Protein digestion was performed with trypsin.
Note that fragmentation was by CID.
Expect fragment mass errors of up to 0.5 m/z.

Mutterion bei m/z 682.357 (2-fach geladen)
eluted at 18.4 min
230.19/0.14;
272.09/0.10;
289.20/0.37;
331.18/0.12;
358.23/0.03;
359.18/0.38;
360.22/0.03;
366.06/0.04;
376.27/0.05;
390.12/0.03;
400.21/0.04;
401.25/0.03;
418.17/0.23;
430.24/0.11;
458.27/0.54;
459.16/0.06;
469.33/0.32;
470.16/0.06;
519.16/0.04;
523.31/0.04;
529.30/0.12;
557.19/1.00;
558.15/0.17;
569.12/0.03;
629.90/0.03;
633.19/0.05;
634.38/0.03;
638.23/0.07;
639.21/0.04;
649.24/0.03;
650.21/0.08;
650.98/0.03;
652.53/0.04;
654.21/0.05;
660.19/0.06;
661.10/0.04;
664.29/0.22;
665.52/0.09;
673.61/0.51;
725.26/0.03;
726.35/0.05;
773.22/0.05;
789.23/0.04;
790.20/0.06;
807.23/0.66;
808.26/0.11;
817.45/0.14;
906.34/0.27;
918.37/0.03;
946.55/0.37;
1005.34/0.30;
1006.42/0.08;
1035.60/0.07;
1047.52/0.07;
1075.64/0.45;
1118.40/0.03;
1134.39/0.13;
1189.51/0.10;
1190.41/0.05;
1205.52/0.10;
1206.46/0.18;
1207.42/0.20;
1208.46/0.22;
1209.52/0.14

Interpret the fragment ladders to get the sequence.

A precursor at m/z 682.357 with charge 2+ means a neutral mass of 1362.699 Da.

y ions read from the C-terminal end; the starting point is water plus a proton (19.018):
y2 289.20: +270.18 = a gap, perhaps N + R
y3 418.17: +128.97 = E
y ion 807.23: +389.06 = an unresolved gap
y ion 906.34: +99.11 = V
y ion 1005.34: +99.00 = V
Beyond the last y ion, up to the whole peptide (MH+): 358.37 = E with the terminal +229.16

For the b series, read from the N-terminus and start from a proton (1.007):
b1 359.18: +358.17 = E with the terminal +229.16
b2 458.27: +99.09 = V
b3 557.19: +98.92 = V
b4 654.21: +97.02 = P
b5 817.45: +163.24 = Y
b6 946.55: +129.10 = E
b7 1075.64: +129.09 = E
b8 1189.51: +113.87 = N
From the last b ion to the whole peptide (MH+ - H2O): 156.19 = R

The matched peptide is [TMT6plex]-EVVPYEENR, calculated mass 1362.698 Da.

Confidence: 99%
Fragment annotation:
272.09,y2-NH3
289.20,y2
331.18,a1
359.18,b1
360.22,b1 iso1
400.21,y3-H2O
418.17,y3
430.24,a2
458.27,b2
459.16,b2 iso1
529.30,a3
557.19,b3
558.15,b3 iso1
654.21,b4
673.61,prec-H2O(2+)
789.23,y6-H2O
807.23,y6
808.26,y6 iso1
817.45,b5
906.34,y7
946.55,b6
1005.34,y8
1006.42,y8 iso1
1047.52,a7
1075.64,b7
1189.51,b8
1190.41,b8 iso1